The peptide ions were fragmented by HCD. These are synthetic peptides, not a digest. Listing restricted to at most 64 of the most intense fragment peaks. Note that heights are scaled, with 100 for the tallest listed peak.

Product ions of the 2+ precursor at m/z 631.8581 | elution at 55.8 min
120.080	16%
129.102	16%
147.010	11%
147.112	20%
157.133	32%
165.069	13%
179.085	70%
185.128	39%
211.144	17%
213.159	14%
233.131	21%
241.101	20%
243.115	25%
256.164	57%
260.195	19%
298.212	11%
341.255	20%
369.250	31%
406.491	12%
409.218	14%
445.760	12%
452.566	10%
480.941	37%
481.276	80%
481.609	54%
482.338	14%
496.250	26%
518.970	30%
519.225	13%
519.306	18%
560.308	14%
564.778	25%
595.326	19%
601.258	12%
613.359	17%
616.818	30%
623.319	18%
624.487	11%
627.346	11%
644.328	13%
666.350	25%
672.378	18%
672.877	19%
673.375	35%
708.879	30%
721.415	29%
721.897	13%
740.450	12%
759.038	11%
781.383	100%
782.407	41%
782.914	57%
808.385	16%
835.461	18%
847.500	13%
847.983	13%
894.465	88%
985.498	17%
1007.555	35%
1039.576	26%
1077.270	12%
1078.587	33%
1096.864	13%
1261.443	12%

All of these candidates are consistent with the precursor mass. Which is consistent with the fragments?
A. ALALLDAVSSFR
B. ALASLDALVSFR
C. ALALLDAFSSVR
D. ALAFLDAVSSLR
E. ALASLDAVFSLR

Answer: A, ALALLDAVSSFR.

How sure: very high, 99%
Identified fragments: y3 (409.218); y4 (496.250); y5 (595.326); y6 (666.350); y7 (781.383); y8 (894.465); y9 (1007.555); y10 (1078.587); b2 (185.128); b3 (256.164); b4 (369.250); b5 (482.338); a2 (157.133); a4 (341.255); LAL internal (298.212); imm(F) (120.080)